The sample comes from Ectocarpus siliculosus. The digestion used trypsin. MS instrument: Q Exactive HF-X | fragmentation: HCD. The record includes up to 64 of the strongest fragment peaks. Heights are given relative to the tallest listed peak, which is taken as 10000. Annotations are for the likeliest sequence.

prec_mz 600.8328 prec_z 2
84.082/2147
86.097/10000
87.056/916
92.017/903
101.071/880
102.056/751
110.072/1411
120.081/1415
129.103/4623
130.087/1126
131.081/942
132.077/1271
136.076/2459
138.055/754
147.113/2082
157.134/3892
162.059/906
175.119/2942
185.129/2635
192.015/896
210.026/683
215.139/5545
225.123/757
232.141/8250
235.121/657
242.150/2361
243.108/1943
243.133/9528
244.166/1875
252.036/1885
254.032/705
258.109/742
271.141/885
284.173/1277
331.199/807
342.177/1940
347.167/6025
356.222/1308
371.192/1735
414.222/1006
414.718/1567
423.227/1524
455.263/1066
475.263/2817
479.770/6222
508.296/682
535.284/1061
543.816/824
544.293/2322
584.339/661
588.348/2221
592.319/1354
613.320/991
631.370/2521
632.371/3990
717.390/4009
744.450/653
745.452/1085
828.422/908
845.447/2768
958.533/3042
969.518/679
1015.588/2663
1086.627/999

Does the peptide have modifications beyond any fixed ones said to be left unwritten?
Yes. On the peptide: deamidation on N8.

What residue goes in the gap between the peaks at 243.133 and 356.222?
The peaks are 113.089 apart, matching leucine or isoleucine (L/I) with residue mass 113.084.

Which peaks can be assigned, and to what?
K-NH3 immonium 84.082
L/I immonium 86.097
Q immonium 101.071
E immonium 102.056
y1 175.119
a2 215.139
b2-H2O 225.123
y2 232.141
internal LQ 242.150
b2 243.133
internal QE 258.109
y3 347.167
b3 356.222
internal ELQ 371.192
y7-H2O(2+) 414.222
y7-NH3(2+) 414.718
y7(2+) 423.227
y4 475.263
y8(2+) 479.770
y9-H2O(2+) 535.284
y9(2+) 544.293
y5 588.348
precursor-NH3(2+) 592.319
b5 613.320
y6 717.390
y7-NH3 828.422
y7 845.447
y8 958.533
b8 969.518

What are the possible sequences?
LELQEIKN(+0.98)GR
How sure: confident, 99%